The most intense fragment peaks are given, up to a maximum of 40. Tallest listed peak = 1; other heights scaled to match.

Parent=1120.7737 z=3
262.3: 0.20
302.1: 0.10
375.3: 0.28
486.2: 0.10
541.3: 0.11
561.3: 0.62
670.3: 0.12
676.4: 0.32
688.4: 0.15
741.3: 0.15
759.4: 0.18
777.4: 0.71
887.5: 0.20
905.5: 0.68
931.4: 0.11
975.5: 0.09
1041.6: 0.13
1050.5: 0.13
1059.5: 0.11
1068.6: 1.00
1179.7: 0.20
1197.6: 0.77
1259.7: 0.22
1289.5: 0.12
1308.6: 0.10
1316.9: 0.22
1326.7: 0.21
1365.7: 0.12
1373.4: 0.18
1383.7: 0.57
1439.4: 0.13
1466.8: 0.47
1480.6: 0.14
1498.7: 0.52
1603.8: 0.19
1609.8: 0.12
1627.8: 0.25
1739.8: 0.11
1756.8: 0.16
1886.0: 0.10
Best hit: EAAADETAGDGADDGEEEEDGEEYQTDWLSR (99%)
Modifications: none | Elemental formula: C135H194N36O65 | Calculated mass: 3359.2982 Da | Backbone bonds with an ion: 18 of 30 | Precursor neutral mass: 3359.299 Da
Labelled peaks:
- 262.3: y2
- 375.3: y3
- 561.3: y4
- 676.4: y5
- 777.4: y6
- 905.5: y7
- 1068.6: y8
- 1197.6: y9
- 1326.7: y10
- 1383.7: y11
- 1498.7: y12
- 1627.8: y13
- 1756.8: y14
- 688.4: b7
- 759.4: b8
- 931.4: b10
- 1059.5: b12
- 1289.5: b14
- 887.5: y7-H2O
- 1050.5: y8-H2O
- 1308.6: y10-H2O
- 1365.7: y11-H2O
- 1480.6: y12-H2O
- 1609.8: y13-H2O
- 1739.8: y14-NH3
- 670.3: b7-H2O
- 741.3: b8-H2O

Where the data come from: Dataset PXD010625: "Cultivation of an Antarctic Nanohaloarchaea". Recorded for this sample: run type: fraction series; organism: Candidatus Nanohaloarchaeum antarcticus with Halorubrum lacusprofundi (enrichment co-culture); material: cells (whole cell protein extract); extract: SDS-PAGE gel slice, in-gel trypsin digest; fraction: gel slice 95-175 kDa. Protease: trypsin. Mass spectrometer: Orbitrap Fusion Lumos. Fragments were measured at unit resolution, so match them within 0.5 m/z.